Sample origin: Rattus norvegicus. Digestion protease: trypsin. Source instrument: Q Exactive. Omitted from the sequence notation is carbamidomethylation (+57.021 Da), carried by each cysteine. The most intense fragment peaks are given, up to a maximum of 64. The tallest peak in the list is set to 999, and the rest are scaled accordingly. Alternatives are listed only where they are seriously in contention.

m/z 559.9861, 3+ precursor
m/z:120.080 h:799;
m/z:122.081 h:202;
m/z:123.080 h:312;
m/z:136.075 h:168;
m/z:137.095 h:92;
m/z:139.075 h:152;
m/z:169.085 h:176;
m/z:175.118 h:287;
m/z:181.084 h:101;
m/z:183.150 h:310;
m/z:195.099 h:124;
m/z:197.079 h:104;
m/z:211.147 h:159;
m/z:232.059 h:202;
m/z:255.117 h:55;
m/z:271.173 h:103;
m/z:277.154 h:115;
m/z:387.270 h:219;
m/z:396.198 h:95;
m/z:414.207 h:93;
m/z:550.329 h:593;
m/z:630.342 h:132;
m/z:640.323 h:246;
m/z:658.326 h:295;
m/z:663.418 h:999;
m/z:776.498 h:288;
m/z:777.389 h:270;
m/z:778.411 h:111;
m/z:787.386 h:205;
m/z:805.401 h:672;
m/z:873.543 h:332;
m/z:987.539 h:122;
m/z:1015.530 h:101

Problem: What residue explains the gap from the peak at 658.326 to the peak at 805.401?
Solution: The step is 147.075; phenylalanine (F) has residue mass 147.068 and matches it.

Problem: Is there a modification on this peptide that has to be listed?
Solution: No, nothing to report.

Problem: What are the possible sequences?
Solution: EQRPFFPILYVIR, probability 99%

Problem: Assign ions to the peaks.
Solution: 120.080 [Imm-F]; 136.075 [Imm-Y]; 175.118 [y1]; 271.173 [y2-NH3]; 277.154 [internal LY]; 387.270 [y3]; 396.198 [b3-H2O]; 414.207 [b3]; 550.329 [y4]; 640.323 [b5-H2O]; 658.326 [b5]; 663.418 [y5]; 776.498 [y6]; 787.386 [b6-H2O]; 805.401 [b6]; 873.543 [y7]; 987.539 [a8]; 1015.530 [b8]

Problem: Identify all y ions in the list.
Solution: y1, y3, y4, y5, y6 and y7.

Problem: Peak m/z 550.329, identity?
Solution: m/z 550.329, ion y4, the last 4 residues (YVIR), charge 1+.

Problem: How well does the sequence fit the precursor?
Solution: The computed m/z is 559.9874; the error is therefore -2.2 ppm.

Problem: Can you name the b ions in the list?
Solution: b3, b5, b6 and b8.